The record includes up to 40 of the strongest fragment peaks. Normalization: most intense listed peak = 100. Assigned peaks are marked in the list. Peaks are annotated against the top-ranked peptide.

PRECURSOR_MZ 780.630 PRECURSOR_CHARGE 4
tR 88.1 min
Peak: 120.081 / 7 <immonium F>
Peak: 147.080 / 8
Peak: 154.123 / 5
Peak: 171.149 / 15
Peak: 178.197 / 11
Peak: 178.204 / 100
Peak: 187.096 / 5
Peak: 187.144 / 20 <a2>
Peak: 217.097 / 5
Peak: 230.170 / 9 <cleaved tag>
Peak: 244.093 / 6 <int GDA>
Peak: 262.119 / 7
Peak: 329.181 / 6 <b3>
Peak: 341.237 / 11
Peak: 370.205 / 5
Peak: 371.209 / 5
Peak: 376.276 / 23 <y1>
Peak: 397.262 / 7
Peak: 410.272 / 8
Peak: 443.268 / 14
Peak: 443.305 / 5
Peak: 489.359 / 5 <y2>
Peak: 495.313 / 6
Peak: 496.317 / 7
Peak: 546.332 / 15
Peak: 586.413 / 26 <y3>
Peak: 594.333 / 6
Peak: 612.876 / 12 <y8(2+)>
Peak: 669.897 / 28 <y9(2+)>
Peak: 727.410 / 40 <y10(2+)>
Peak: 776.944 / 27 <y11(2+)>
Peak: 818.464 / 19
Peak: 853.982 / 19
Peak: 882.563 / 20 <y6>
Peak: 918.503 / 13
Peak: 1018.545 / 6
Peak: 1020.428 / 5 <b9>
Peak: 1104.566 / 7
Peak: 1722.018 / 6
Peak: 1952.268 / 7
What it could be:
1. TLNFNEEGDAEEAM(ox)VDNWRPAQPLK(tmt) 90%
Modified residues: oxidation on M14 and a TMT 6/10/11-plex tag on K25; Monoisotopic mass: 3118.4869 Da; Intensity explained: 42%; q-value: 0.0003; Protein's organism: Mus musculus; Residues the ladder does not order: T1-N3, F4-D9, A10-M14, W18-R19, P20-Q22

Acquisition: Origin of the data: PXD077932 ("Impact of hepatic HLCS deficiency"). Sample organism: Mus musculus. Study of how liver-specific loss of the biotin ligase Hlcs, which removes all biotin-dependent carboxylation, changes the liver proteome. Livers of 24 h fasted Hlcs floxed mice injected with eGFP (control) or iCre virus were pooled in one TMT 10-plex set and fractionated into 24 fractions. Recorded for this sample: run type: fraction series; material: liver; genotype: Hlcs floxed; time: 24 h fasted; tmt mix: eGFP-injected control and iCre-injected Hlcs liver knockout; fraction: 19. Protease used: trypsin. Instrument = Orbitrap Fusion Lumos; fragmentation = HCD.